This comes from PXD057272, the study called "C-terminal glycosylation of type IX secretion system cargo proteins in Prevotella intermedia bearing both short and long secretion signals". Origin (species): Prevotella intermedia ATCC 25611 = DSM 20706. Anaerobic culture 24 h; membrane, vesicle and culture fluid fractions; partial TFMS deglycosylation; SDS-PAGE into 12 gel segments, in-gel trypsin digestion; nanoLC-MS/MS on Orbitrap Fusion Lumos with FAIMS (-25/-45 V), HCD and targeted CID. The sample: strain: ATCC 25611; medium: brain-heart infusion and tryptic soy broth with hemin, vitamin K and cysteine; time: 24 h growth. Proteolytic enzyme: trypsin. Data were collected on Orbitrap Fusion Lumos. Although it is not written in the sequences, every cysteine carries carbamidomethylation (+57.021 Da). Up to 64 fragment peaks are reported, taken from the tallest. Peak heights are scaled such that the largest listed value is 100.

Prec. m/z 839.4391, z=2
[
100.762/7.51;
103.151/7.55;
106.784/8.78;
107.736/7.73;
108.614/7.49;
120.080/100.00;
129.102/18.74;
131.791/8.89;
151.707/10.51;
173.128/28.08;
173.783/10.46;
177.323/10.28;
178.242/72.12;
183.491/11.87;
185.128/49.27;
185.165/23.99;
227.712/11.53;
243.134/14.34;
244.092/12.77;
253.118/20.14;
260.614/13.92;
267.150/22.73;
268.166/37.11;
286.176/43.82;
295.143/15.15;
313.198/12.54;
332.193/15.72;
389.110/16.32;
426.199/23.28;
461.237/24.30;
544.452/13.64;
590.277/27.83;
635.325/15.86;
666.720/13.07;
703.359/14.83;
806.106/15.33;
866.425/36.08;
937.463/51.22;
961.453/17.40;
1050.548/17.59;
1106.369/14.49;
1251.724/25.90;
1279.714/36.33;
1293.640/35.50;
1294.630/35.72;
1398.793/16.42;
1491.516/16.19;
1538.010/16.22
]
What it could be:
* IATVGDAIAYIQ[Deamidated]ENAK (0.99)
Molecular formula: C74H120N18O26 | Precursor error: +0.9 ppm | Intensity explained: 35% | Bonds covered: 10 of 15 | From protein: Acyl carrier protein (acpP, A0A0H5AYS5) | Protein positions: 63-78 | Residues the ladder does not order: I1-A2, G5-A7, N14-K16
Identified fragments:
[
100.762/7.51 (?);
103.151/7.55 (?);
106.784/8.78 (?);
107.736/7.73 (?);
108.614/7.49 (?);
120.080/100.00 (?);
129.102/18.74 (y1-H2O+);
131.791/8.89 (?);
151.707/10.51 (?);
173.128/28.08 (?);
173.783/10.46 (?);
177.323/10.28 (?);
178.242/72.12 (?);
183.491/11.87 (?);
185.128/49.27 (b2+);
185.165/23.99 (?);
227.712/11.53 (?);
243.134/14.34 (?);
244.092/12.77 (GDA internal);
253.118/20.14 (?);
260.614/13.92 (?);
267.150/22.73 (?);
268.166/37.11 (b3-H2O+);
286.176/43.82 (b3+);
295.143/15.15 (?);
313.198/12.54 (?);
332.193/15.72 (y3+);
389.110/16.32 (?);
426.199/23.28 (?);
461.237/24.30 (y4+);
544.452/13.64 (?);
590.277/27.83 (y5+);
635.325/15.86 (?);
666.720/13.07 (?);
703.359/14.83 (y6+);
806.106/15.33 (?);
866.425/36.08 (y7+);
937.463/51.22 (y8+);
961.453/17.40 (?);
1050.548/17.59 (y9+);
1106.369/14.49 (?);
1251.724/25.90 (?);
1279.714/36.33 (?);
1293.640/35.50 (y12+);
1294.630/35.72 (?);
1398.793/16.42 (?);
1491.516/16.19 (?);
1538.010/16.22 (?)
]